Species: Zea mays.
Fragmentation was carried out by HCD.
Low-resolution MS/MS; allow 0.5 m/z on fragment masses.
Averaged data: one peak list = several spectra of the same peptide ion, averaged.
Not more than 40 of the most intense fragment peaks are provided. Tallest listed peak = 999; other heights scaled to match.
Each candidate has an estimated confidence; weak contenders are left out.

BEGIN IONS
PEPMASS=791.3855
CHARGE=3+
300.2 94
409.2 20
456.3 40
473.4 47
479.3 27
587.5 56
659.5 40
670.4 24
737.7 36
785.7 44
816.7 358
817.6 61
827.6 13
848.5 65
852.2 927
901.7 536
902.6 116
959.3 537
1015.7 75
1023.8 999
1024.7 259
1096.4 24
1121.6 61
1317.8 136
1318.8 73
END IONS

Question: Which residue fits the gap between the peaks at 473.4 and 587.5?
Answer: Observed 114.1, residue mass 114.0, matched to asparagine (N).

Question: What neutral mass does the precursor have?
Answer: It comes to 2371.135 Da, via (m/z − 1.00728) × 3.

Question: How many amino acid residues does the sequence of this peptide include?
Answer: 20 residues in total.

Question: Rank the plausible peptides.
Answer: YYEDVATGRPVSWNFNGLQR (secure)

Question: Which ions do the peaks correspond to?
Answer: 473.4 y4, 587.5 y5, 848.5 y7, 1121.6 y9, 1317.8 y11, 659.5 y11(2+), 816.7 y14(2+), 852.2 y15(2+), 901.7 y16(2+), 959.3 y17(2+), 1023.8 y18(2+), 456.3 b3, 670.4 b5, 785.7 p-H2O(3+), 1318.8 y11 isotope

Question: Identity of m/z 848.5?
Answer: At m/z 848.5: y7, corresponding to the last 7 residues (NFNGLQR), charge 1+.

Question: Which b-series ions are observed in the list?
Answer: b3 and b5.